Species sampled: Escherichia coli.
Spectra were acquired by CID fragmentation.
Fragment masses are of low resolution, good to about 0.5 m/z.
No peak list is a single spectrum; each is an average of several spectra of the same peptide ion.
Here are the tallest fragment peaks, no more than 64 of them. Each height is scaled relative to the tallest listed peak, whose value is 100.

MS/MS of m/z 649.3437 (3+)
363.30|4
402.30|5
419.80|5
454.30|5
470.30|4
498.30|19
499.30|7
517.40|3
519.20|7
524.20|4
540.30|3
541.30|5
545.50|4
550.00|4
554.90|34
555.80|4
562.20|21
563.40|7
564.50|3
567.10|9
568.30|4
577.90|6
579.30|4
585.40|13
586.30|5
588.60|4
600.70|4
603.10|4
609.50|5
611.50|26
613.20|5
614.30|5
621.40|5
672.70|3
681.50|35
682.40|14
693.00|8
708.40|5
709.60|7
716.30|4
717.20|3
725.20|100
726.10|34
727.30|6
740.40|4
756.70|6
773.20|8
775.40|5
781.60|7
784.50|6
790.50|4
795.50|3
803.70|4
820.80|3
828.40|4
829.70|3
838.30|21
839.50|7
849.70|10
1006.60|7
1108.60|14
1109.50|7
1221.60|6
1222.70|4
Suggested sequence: VGDLLSPLQNALYC[Carbamidomethyl]INR
Probability: 99%
Mods: carbamidomethylation on C14 | Chemical formula: C85H140N24O26S | Theoretical neutral mass: 1945.0091 Da | Intensity explained: 55% | Protein match: Signal transduction protein PmrD (pmrD, P37590) | Position in protein: 42-58 | Order taken from the database: V1-L4, P7-L8, Q9-A11, I15-R17
Explained peaks:
ion	m/z
y3	402.30
b5	498.30
b5 M+1	499.30
b11 2+	554.90
y4	562.20
b6	585.40
b6 M+1	586.30
b12 2+	611.50
y11 2+	681.50
y5 or y12 2+	725.20
y13 2+	781.60
b8	795.50
y6 or y14 2+	838.30
b11	1108.60
b11 M+1	1109.50
b12	1221.60
b12 M+1	1222.70